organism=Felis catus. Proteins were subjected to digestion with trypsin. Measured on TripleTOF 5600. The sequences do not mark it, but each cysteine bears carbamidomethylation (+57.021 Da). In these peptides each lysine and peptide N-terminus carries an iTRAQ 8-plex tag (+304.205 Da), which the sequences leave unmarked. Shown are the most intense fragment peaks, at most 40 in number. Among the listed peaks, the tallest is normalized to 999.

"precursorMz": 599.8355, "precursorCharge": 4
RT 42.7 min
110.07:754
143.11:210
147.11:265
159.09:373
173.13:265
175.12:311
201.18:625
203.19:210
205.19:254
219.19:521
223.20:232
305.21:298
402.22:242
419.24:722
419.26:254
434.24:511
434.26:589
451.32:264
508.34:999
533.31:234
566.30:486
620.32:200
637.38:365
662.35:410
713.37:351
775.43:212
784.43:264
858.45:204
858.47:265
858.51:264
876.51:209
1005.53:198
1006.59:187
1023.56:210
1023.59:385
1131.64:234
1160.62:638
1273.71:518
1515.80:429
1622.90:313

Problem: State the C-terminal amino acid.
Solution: Lysine (K)

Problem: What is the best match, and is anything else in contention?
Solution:
1. VEELTFHLLEFPEGK 0.98

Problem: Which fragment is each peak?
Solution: 305.21 -> whole tag | 451.32 -> y1 | 508.34 -> y2 | 533.31 -> b2 | 637.38 -> y3 | 662.35 -> b3 | 858.47 -> b5-18 | 876.51 -> b5 | 1023.56 -> b6 | 1160.62 -> b7 | 1273.71 -> b8

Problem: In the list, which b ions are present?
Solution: b2, b3, b5, b6, b7 and b8.

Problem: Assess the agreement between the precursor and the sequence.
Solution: The calculated m/z is 599.8385, so the error is -5.0 ppm.

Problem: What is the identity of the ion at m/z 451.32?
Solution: m/z 451.32 corresponds to y1, i.e. the last residue (K), charge 1+.

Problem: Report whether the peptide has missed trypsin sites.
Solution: None.